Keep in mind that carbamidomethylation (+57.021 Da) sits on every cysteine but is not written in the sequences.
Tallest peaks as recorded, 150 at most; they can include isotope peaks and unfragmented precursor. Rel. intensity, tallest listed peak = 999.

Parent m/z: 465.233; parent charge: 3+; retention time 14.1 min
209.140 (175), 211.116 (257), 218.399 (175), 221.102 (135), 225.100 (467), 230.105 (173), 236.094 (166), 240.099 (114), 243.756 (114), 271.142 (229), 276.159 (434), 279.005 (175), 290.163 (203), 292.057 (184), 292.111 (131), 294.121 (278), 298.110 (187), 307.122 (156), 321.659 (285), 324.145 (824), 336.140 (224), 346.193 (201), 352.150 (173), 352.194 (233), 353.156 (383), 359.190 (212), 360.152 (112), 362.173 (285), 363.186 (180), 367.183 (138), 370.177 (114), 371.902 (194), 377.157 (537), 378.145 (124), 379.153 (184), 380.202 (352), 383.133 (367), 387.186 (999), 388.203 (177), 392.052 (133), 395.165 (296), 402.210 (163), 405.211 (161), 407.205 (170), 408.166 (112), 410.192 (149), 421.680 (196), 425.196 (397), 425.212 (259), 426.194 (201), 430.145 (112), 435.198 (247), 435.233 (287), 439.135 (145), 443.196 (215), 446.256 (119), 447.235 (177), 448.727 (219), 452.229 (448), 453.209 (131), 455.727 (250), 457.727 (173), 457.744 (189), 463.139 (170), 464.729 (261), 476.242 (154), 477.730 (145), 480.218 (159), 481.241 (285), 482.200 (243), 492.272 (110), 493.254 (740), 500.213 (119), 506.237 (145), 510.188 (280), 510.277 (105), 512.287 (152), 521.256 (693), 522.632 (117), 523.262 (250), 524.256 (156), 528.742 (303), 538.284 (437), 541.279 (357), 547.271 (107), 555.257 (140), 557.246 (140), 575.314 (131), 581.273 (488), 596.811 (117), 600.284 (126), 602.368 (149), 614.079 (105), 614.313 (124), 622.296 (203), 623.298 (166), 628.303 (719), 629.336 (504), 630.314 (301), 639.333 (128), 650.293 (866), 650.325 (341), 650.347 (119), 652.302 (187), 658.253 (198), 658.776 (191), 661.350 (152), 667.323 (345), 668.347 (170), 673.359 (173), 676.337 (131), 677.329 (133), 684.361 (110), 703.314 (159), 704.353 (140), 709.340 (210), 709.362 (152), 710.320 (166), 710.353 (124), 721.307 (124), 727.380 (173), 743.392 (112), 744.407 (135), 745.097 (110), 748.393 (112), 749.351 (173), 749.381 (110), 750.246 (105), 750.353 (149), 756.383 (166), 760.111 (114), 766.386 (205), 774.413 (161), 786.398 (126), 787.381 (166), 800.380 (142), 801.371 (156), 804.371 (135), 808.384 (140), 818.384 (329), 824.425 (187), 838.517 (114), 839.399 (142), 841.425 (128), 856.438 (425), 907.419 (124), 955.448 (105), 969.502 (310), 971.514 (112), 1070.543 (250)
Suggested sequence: WHTLEVSHQEK
ID confidence: 0.99
PTMs: none | Chemical formula: C62H92N18O19 | Calculated mass: 1392.6786 Da | Bonds covered: 7 of 10 | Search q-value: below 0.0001 | Observed mass: 1392.677 Da | Order not fixed by the main ion series: W1-H2, H8-Q9, E10-K11
Ion assignments: 271.142 -> y4++ | 276.159 -> y2 | 324.145 -> b2 | 353.156 -> int SHQ | 387.186 -> y3-NH3 | 425.196 -> b3 | 452.229 -> int VSHQ | 453.209 -> int EVSH | 476.242 -> y8-H2O++ | 481.241 -> int HTLE | 482.200 -> int SHQE | 523.262 -> y4-H2O | 524.256 -> y4-NH3 | 538.284 -> b4 | 541.279 -> y4 | 628.303 -> y5 | 639.333 -> a5 | 667.323 -> b5 | 709.362 -> y6-H2O | 710.353 -> y6-NH3 | 727.380 -> y6 | 748.393 -> b6-H2O | 766.386 -> b6 | 839.399 -> y7-NH3 | 969.502 -> y8 | 1070.543 -> y9

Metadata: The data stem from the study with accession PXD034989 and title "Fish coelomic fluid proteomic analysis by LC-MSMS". Digested with trypsin. What were the spectra measured on? timsTOF Pro.